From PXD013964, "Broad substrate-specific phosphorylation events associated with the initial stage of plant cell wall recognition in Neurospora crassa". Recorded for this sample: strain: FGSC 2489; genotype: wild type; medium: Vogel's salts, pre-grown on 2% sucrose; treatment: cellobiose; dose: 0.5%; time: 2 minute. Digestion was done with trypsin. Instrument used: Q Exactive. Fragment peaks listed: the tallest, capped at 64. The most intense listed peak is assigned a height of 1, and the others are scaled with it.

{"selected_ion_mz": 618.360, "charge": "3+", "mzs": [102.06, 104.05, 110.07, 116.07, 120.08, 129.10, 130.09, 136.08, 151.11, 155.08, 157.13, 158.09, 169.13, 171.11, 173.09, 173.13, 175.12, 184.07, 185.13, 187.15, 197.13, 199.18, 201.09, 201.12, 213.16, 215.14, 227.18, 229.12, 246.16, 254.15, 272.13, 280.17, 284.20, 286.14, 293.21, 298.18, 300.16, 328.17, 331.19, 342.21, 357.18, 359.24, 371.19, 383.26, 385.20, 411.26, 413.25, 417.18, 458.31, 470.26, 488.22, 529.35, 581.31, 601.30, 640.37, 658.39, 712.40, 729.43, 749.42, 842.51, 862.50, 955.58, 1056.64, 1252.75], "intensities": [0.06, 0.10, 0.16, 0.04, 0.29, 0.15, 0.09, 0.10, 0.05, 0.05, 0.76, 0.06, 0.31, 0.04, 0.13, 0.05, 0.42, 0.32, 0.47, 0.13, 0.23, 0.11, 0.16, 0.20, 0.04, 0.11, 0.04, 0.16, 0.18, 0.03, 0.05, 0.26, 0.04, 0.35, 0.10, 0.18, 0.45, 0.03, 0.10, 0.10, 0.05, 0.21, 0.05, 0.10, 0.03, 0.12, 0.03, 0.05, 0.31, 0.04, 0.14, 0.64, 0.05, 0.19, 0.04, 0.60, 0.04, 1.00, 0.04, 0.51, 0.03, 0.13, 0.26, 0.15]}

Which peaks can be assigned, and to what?
y7	729.43
a2	157.13
y5	529.35
y6	658.39
y8	842.51
b2	185.13
b3	300.16
y1	175.12
int. DLG	286.14
int. PV-CO	169.13
y4	458.31
y10	1056.64
int. PVT-H2O	280.17
int. PV	197.13
y3	359.24
int. VT	201.12
b6	601.30
y2	246.16
int. PVT	298.18
int. AE	201.09
int. LD	229.12
int. TL-CO	187.15
int. AE-CO	173.09
int. PVTL	411.26
int. TL	215.14
int. LI-CO	199.18
M immonium	104.05
y3-NH3	342.21
y1-NH3	158.09
E immonium	102.06
int. AEA	272.13
int. DLGM	417.18
int. AEAV	371.19
int. VT-CO	173.13
int. AVL	284.20
int. LG	171.11
b5	470.26
int. LI	227.18
y6-H2O	640.37
int. VL	213.16
y7-NH3	712.40
int. MPV	328.17
b4	413.25

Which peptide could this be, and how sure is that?
1) ALDLGMPVTLIAEAVLAR: near certain

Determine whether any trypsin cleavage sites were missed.
Zero missed sites.

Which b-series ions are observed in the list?
b2, b3, b4, b5 and b6.

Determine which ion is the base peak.
At m/z 729.43 the ion is y7, which denotes the last 7 residues (AEAVLAR), charge 1+.

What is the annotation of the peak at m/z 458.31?
The ion y4 accounts for m/z 458.31: the last 4 residues (VLAR), charge 1+.